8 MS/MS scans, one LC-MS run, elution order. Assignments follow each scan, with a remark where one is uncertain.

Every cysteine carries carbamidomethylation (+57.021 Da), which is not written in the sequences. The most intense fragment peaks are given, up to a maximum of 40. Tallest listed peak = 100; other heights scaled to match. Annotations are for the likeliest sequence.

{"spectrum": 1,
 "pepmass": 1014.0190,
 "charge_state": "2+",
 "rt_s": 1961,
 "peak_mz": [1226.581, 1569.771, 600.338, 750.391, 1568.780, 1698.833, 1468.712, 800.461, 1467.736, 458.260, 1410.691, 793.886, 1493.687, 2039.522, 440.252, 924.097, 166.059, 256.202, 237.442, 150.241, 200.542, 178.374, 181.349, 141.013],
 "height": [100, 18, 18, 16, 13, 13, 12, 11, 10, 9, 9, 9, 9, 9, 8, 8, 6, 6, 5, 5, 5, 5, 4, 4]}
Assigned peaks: 1226.581 [y11], 1569.771 [y15 isotope], 750.391 [y7], 1568.780 [y15], 800.461 [b8], 1467.736 [y14], 458.260 [b4], 1410.691 [y13], 440.252 [b4-H2O]
Best hit: SIKETGAIPTYDFQASAAR picked at isotope +1 [0.90]
Modifications: none | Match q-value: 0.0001 | Organism: Anaerostipes caccae | Precursor neutral mass: 2026.023 Da (M+1 peak)

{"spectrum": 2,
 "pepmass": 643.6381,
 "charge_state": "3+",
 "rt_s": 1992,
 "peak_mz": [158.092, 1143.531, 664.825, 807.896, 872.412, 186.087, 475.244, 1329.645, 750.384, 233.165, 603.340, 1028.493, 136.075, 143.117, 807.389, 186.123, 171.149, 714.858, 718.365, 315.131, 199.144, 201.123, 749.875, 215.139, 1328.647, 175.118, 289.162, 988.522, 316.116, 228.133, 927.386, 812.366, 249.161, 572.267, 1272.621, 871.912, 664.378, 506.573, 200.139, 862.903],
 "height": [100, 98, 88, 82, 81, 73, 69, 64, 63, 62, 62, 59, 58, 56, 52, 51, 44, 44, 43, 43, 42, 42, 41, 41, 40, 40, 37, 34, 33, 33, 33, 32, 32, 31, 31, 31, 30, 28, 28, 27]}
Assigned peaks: 158.092 [a2], 1143.531 [y9], 664.825 [y11²⁺], 807.896 [y14²⁺ isotope], 872.412 [y15²⁺ isotope], 186.087 [b2], 475.244 [y4], 1329.645 [y11 isotope], 603.340 [y5], 1028.493 [y8], 136.075 [imm Y], 807.389 [y14²⁺], 186.123 [internal GK], 718.365 [y6], 315.131 [b3], 749.875 [y13²⁺], 1328.647 [y11], 175.118 [y1], 289.162 [y3], 316.116 [internal AED], 228.133 [internal AVG], 572.267 [y9²⁺], 871.912 [y15²⁺], 862.903 [y15-H2O²⁺]
Best hit: NAEDAVGKDFYDKWGGR picked at isotope +1 [0.99]
Modifications: none | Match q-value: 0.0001 | Organism: Anaerostipes caccae | Precursor neutral mass: 1927.892 Da (M+1 peak)

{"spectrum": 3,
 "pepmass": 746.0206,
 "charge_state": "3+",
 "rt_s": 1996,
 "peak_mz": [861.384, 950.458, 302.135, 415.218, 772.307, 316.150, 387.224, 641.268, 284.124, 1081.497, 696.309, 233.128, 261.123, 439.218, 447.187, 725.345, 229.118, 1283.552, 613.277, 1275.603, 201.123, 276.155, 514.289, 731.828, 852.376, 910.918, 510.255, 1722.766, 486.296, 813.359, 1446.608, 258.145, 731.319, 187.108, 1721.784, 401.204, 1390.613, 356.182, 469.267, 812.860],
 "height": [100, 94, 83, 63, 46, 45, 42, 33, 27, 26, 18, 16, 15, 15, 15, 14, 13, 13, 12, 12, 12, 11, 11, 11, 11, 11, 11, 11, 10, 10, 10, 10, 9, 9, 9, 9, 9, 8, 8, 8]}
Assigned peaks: 861.384 [y16²⁺], 950.458 [y9], 302.135 [b3], 415.218 [b4], 316.150 [internal SDL], 387.224 [a4], 641.268 [internal PYADGH], 284.124 [b3-H2O], 1081.497 [y10], 233.128 [internal PY-CO], 261.123 [internal PY], 439.218 [y3], 447.187 [internal PYAD], 725.345 [y7], 229.118 [internal DL], 201.123 [internal DL-CO], 276.155 [y2], 514.289 [b5], 731.828 [y14²⁺ isotope], 852.376 [y16-H2O²⁺], 910.918 [y17²⁺], 510.255 [y4], 486.296 [a5], 813.359 [y15²⁺ isotope], 258.145 [y2-H2O], 731.319 [y14²⁺], 187.108 [b2], 1721.784 [y16], 1390.613 [y13], 812.860 [y15²⁺]
Best hit: VSDLVPYADGHMPQGSAAYEK picked at isotope +1 [0.99]
Modifications: none | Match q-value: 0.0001 | Organism: Anaerostipes caccae | Precursor neutral mass: 2235.040 Da (M+1 peak)

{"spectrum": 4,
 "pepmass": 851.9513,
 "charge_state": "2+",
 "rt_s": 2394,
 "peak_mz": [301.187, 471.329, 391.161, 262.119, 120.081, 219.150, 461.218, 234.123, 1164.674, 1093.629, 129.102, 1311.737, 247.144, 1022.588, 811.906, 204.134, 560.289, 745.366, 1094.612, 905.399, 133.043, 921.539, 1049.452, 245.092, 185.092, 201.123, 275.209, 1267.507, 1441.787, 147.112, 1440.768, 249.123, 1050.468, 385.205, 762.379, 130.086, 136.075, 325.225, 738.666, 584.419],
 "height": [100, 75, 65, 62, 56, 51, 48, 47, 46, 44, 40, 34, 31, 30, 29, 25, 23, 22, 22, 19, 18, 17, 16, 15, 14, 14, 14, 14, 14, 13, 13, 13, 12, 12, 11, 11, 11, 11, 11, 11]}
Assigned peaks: 471.329 [y4], 391.161 [b3], 262.119 [b2], 120.081 [imm F], 234.123 [a2], 1164.674 [y11], 1093.629 [y10], 129.102 [y1-H2O], 1311.737 [y12], 1022.588 [y9], 921.539 [y8], 245.092 [b2-NH3], 275.209 [y2], 147.112 [y1], 1440.768 [y13], 130.086 [y1-NH3], 136.075 [imm Y], 325.225 [internal PVK], 584.419 [y5]
Best hit: NFEFAATSSYLPVKK picked at isotope +1 [0.99]
Modifications: none | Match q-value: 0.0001 | Organism: Anaerostipes caccae | Precursor neutral mass: 1701.888 Da (M+1 peak)

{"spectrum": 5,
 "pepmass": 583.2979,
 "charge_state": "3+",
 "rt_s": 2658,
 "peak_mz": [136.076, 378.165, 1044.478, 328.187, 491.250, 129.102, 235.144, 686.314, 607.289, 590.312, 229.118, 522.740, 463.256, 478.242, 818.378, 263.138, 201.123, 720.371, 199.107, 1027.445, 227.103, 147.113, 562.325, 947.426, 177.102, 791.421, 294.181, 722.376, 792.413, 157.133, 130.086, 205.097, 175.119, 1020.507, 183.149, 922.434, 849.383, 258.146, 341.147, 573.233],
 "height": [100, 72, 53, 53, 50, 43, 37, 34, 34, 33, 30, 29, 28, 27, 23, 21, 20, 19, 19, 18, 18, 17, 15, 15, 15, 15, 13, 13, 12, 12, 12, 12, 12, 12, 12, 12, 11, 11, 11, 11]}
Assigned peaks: 136.076 [imm Y], 378.165 [b3], 1044.478 [y8], 328.187 [internal VDL], 491.250 [b4], 129.102 [y1-H2O], 235.144 [a2], 686.314 [y5-H2O], 590.312 [b5], 229.118 [internal DL], 522.740 [y8²⁺], 463.256 [a4], 818.378 [y6], 263.138 [b2], 201.123 [internal DL-CO], 199.107 [internal PE-CO], 1027.445 [y8-NH3], 227.103 [internal PE], 147.113 [y1], 562.325 [a5], 947.426 [y7], 792.413 [y13²⁺], 130.086 [y1-NH3], 258.146 [y2-NH3], 341.147 [internal PEN]
Best hit: YVDLVIPENNWEQK picked at isotope +1 [0.99]
Modifications: none | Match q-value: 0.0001 | Organism: Anaerostipes caccae | Precursor neutral mass: 1746.872 Da (M+1 peak)

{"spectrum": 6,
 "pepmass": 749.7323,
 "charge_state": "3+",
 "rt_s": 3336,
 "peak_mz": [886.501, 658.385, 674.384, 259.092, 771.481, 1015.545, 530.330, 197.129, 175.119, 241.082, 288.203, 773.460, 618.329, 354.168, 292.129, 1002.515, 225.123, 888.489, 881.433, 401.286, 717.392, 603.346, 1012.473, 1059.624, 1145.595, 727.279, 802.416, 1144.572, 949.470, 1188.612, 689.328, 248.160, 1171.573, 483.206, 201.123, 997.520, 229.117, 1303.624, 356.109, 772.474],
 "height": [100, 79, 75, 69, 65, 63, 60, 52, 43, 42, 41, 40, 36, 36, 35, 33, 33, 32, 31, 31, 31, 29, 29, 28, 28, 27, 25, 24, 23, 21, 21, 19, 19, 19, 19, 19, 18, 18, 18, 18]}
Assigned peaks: 674.384 [y6], 773.460 [y7], 618.329 [b5], 292.129 [b2], 1002.515 [y9], 888.489 [y8], 717.392 [b6], 603.346 [y5], 248.160 [y2], 1171.573 [y11-NH3], 1303.624 [y12]
Best hit: YQLNVVLLDGENDVANQITK picked at isotope +1 [0.99]
Modifications: none | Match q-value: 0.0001 | Organism: Pseudoramibacter alactolyticus | Precursor neutral mass: 2246.175 Da (M+1 peak)

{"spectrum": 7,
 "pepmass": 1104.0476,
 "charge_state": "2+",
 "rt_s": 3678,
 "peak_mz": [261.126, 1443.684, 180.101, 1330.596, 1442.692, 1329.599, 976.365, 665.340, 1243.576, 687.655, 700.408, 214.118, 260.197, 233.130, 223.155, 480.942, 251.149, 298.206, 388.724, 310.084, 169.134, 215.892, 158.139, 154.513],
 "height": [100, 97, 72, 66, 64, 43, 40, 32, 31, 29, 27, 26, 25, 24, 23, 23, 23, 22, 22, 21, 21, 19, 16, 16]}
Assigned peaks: 261.126 [b2], 1443.684 [y12 isotope], 1330.596 [y11 isotope], 1442.692 [y12], 1329.599 [y11], 665.340 [b6], 700.408 [b7-CH4SO], 260.197 [y2], 233.130 [a2]
Best hit: IM(ox)LGSFVLSSGYYDAYYLK picked at isotope +1 [0.90]
Modifications: oxidation on M2 | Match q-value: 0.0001 | Organism: Anaerostipes caccae | Precursor neutral mass: 2206.081 Da (M+1 peak)

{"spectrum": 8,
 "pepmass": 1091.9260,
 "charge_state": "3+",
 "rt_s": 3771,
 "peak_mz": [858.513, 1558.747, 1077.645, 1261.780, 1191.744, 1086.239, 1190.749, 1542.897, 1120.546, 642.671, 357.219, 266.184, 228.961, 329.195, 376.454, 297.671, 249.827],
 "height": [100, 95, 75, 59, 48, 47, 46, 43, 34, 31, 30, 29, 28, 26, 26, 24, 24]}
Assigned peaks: 1558.747 [b13], 1077.645 [y9], 1261.780 [y11], 1191.744 [y10 isotope], 1190.749 [y10], 357.219 [b3]
Best hit: KVEEFFHIDNLADPENLAIQHNIILALR picked at isotope +1 [0.45]; or KVEEFFHIDNLADPEN(deam)LAIQHNIILALR [0.15]
The 1 Da shift has two readings: isotope or deamidation.
Precursor neutral mass: 3272.756 Da (M+1 peak)

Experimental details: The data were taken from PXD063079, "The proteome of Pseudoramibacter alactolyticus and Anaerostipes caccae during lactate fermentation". The study covers Anaerostipes caccae and Pseudoramibacter alactolyticus. Sample conditions: material: cells; time: mid-exponential phase. Digestion was done with trypsin. Spectra from Q Exactive, fragmentation method HCD.